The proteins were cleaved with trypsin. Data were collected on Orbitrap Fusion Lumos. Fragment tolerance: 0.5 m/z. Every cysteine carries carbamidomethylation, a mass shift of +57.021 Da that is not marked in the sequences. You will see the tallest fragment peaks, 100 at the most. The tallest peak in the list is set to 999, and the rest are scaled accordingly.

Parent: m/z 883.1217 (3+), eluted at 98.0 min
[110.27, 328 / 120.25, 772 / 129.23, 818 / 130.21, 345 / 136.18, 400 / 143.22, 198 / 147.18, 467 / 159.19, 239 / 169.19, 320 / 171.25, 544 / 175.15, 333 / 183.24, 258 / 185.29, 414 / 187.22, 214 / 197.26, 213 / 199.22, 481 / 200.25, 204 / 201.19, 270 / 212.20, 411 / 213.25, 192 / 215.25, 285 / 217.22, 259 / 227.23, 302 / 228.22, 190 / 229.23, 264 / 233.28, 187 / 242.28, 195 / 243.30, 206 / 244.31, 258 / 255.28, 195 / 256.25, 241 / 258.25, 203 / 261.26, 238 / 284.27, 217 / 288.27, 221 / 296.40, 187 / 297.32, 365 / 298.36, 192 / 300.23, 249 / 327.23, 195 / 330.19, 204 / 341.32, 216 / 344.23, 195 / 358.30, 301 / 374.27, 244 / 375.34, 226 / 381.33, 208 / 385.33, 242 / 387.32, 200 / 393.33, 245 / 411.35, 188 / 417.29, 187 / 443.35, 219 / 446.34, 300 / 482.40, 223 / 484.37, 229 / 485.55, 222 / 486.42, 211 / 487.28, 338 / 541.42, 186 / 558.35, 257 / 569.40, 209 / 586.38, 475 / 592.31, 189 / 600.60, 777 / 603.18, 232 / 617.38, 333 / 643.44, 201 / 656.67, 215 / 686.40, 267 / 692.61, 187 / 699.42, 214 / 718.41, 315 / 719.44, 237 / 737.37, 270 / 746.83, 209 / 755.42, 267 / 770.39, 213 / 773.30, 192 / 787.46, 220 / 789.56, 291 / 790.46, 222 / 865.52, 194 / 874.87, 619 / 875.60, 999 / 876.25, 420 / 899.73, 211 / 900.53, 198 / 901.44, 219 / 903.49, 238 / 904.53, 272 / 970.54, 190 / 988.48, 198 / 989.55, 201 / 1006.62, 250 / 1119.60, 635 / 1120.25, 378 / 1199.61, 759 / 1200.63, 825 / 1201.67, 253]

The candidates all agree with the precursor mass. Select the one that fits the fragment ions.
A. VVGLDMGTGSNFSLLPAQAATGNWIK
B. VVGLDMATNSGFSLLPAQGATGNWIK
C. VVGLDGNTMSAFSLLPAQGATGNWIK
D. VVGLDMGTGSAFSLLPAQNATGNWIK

Choice D, VVGLDMGTGSAFSLLPAQNATGNWIK.

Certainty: 99%
Peak labels: 120.25 F immonium, 1199.61 y11+, 171.25 a2+, 199.22 b2+, 147.18 y1+, 617.38 y5+, 718.41 y6+, 446.34 y3+, 789.56 y7+, 755.42 b8-H2O+, 256.25 b3+, 159.19 W immonium, 903.49 y8+, 484.37 b5+, 341.32 a4+, 988.48 b11+, 773.30 b8+ or b16++, 970.54 b11-H2O+